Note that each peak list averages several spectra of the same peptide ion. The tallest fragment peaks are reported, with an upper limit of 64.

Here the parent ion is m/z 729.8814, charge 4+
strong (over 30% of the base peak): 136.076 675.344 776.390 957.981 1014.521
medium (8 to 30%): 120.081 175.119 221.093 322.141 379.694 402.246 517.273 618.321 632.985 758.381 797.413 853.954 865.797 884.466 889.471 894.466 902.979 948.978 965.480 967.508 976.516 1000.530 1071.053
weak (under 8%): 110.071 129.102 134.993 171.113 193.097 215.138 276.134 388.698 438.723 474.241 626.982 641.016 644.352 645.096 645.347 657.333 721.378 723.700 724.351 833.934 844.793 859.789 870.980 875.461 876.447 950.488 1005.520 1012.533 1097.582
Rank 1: YGTPPHAGLAFGLDRLTM[Oxidation]LLTGTDNIR - 99%
Monoisotopic mass: 2915.4964 Da
Intensity explained: 81%
Source protein: Aspartate--tRNA ligase (aspS, P21889)
Order taken from the database: Y1-G2, P4-A7, G8-A10, G12-L16, N25-I26
Annotated peaks:
immonium H: 110.071
immonium F: 120.081
immonium Y: 136.076
internal GL: 171.113
y(1)+: 175.119
a(2)+: 193.097
internal LT: 215.138
b(2)+: 221.093
internal AFG: 276.134
b(3)+: 322.141
y(7)-H2O++: 379.694
y(7)++: 388.698
y(3)+: 402.246
b(9)-H2O++: 438.723
b(10)-H2O++: 474.241
y(4)+: 517.273
y(5)+: 618.321
y(6)-H2O+: 657.333
y(6)+: 675.344
b(7)+: 724.351
y(7)-H2O+: 758.381
y(7)+: 776.390
b(16)++: 833.934
y(24)+++: 865.797
y(16)-CH4SO++: 870.980
b(17)-H2O++: 875.461
b(9)-H2O+: 876.447
b(17)++: 884.466
y(8)+: 889.471
y(16)++: 902.979
b(18)-H2O++: 948.978
b(18)++: 957.981
b(10)+: 965.480
y(17)-H2O++: 967.508
y(17)++: 976.516
b(19)-H2O++: 1005.520
b(19)++: 1014.521
b(20)++: 1071.053

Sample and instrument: Sample: Escherichia coli. Fragmentation method: HCD.